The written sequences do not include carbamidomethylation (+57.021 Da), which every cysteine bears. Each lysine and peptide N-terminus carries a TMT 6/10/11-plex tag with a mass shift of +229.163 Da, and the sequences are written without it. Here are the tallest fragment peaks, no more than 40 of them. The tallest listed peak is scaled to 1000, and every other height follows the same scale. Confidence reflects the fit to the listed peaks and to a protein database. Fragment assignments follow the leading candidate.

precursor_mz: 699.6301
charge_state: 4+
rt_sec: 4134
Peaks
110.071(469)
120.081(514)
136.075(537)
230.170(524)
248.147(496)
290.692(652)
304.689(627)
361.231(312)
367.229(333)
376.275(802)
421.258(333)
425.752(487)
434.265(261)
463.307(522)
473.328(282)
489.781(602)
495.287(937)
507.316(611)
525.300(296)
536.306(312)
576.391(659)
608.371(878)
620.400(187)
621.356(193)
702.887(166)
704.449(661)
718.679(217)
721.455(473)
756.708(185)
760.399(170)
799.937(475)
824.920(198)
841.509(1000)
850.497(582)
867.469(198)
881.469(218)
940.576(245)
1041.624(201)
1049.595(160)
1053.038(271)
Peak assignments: y1 +K = 376.28; y2 +M = 507.32; y3 +L = 620.40; b14(2+) = 799.94; b15(2+) +Y = 881.47; b18(2+) +LDD = 1053.04; Y immonium = 136.08; intact tag = 230.17
Candidates:
  VLVSLSAAGRDEGNYLDDALMK | strong
Modified residues: only the fixed ones
Precursor mass error: -1.0 ppm
Intensity explained: 21%

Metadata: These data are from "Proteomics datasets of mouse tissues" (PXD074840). Organism(s): Mus musculus. Recorded for this sample: strain: C57BL/6N; sex: male and female mixed in TMT set. Digested with trypsin. Fragmentation was carried out by HCD, with Orbitrap Exploris 240 as the instrument.